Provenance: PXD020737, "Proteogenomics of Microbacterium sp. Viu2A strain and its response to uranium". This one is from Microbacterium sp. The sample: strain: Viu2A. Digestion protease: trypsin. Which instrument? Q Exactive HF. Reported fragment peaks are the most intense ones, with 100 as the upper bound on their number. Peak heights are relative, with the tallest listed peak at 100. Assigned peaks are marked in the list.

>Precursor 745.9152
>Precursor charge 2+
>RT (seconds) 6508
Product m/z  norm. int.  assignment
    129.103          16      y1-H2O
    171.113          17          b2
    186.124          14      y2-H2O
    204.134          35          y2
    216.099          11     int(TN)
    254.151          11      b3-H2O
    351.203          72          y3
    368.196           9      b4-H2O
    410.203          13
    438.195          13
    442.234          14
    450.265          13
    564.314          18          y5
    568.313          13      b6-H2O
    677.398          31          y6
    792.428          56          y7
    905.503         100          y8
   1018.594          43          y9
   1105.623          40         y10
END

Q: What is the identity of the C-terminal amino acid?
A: That is lysine (K).

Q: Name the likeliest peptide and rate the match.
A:
  LGTNSLLDINVFGK (confidence 0.99)

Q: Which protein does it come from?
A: Succinate dehydrogenase flavoprotein subunit (NS220_07595, A0A147EXT3, Microbacterium testaceum), residues 410 to 423 (other genes whose proteins hold it: 4).

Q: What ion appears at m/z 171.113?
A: m/z 171.113 is labelled b2, which refers to the first 2 residues (LG), charge 1+.

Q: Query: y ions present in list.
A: y2, y3, y5, y6, y7, y8, y9 and y10.

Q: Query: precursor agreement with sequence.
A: Computed m/z 745.9143, giving +1.2 ppm error.